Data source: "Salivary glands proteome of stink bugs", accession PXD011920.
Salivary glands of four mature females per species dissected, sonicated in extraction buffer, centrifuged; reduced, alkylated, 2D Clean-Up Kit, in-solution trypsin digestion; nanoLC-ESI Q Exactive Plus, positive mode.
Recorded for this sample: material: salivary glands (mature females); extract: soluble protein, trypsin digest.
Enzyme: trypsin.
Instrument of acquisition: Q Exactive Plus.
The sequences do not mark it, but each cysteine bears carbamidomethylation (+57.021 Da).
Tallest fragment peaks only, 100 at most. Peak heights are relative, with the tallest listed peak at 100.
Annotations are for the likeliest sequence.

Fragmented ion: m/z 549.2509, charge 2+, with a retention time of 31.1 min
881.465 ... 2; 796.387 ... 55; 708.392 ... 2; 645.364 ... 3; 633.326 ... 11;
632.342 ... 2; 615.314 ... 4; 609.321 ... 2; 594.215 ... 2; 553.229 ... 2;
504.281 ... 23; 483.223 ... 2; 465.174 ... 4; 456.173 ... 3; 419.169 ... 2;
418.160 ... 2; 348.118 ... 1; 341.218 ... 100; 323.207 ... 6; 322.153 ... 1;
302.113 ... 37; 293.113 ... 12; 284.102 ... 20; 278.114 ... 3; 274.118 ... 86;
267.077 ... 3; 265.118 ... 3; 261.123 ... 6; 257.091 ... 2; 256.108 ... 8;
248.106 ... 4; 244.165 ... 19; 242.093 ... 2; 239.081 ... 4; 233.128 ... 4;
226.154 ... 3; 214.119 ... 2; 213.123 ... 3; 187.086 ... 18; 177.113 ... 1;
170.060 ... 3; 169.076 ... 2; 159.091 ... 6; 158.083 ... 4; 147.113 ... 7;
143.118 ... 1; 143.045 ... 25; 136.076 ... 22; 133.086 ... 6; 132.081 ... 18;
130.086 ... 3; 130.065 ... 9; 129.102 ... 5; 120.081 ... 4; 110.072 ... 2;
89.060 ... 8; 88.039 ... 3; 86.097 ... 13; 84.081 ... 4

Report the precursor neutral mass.
1096.487 Da, the result of (m/z minus 1.00728) times 2.

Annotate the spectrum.
147.113 → y1
244.165 → y2
341.218 → y3
504.281 → y4
633.326 → y5
796.387 → y6
302.113 → b2
465.174 → b3
594.215 → b4
129.102 → y1-H2O
130.086 → y1-NH3
226.154 → y2-H2O
323.207 → y3-H2O
615.314 → y5-H2O
483.223 → y7-NH3 2+
284.102 → b2-H2O
88.039 → a1
274.118 → a2
233.128 → internal YP-CO
261.123 → internal YP
265.118 → internal YE-CO
293.113 → internal YE
456.173 → internal YEY
553.229 → internal YEYP
84.081 → imm K-NH3
136.076 → imm Y
159.091 → imm W

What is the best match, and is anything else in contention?
DWYEYPPK, probability 99%

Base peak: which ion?
The ion observed at m/z 341.218 is y3. It represents the last 3 residues (PPK), charge 1+.

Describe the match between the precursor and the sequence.
The calculated m/z equals 549.2506; accordingly, the error equals +0.6 ppm.

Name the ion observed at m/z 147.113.
The ion observed at m/z 147.113 is y1. It represents the last residue (K), charge 1+.